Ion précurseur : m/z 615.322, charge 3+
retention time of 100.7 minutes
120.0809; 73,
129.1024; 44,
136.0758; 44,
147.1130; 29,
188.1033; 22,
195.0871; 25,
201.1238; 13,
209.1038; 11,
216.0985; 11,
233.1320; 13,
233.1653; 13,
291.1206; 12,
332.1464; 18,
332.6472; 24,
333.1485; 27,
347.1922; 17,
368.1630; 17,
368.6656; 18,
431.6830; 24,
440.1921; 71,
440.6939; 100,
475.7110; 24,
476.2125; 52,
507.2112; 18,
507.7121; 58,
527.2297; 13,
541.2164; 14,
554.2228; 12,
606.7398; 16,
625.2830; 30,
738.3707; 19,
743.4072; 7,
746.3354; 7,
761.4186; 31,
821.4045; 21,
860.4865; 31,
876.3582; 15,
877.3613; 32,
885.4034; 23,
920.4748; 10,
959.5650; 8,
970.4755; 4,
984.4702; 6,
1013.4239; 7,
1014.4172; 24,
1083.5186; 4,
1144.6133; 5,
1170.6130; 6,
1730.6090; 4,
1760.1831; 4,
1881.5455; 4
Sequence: KFGVVTEVVM[Oxidation]IYDAEK
Conf.: fairly confident
PTMs: oxidation on M10
Calculated monoisotopic mass: 1842.9437 Da
Share of listed intensity explained: 35%
Annotated peaks: {"120.0809": "imm F", "129.1024": "y1-H2O+", "136.0758": "imm Y", "147.1130": "y1+", "347.1922": "y3+", "625.2830": "y5+", "738.3707": "y6+", "743.4072": "b7-H2O+", "761.4186": "b7+", "821.4045": "y7-CH4SO+", "860.4865": "b8+", "885.4034": "y7+", "920.4748": "y8-CH4SO+", "959.5650": "b9+", "984.4702": "y8+"}

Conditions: The material is from Homo sapiens. Sample conditions: strain: MDA-MB-231; material: cell lysate; extract: RNA pull-down with biotinylated antisense probe, on-bead tryptic digest. Digest: trypsin. MS2 spectra: HCD, acquired on Orbitrap Exploris 480.